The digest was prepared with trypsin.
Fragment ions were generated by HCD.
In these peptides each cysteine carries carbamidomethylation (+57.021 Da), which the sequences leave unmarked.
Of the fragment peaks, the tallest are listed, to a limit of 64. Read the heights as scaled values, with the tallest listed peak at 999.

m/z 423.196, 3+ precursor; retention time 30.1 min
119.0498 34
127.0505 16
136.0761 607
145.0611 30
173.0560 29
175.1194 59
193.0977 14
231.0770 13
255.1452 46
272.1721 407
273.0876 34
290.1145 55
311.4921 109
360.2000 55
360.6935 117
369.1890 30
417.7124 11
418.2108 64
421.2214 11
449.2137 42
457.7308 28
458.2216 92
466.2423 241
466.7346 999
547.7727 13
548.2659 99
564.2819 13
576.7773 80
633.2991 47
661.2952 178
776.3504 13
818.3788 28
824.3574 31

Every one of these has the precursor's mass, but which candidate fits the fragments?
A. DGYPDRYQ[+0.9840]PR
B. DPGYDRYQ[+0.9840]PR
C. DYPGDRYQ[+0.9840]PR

(A)
The b and y ions that match come to 9 for A, 6 for B and 6 for C.

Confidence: confident
Annotated peaks: y1 175.1194 | y2 272.1721 | y4 564.2819 | y5++ 360.6935 | y6++ 418.2108 | y7++ 466.7346 | y7+++ 311.4921 | y8++ 548.2659 | y9++ 576.7773 | b2 173.0560 | y2-NH3 255.1452 | y6-NH3 818.3788 | y7-H2O++ 457.7308 | y7-NH3++ 458.2216 | a2 145.0611 | int. PDR 369.1890 | int. RYQ[+0.9840] 449.2137 | int. PDRYQ[+0.9840] 661.2952 | imm Y 136.0761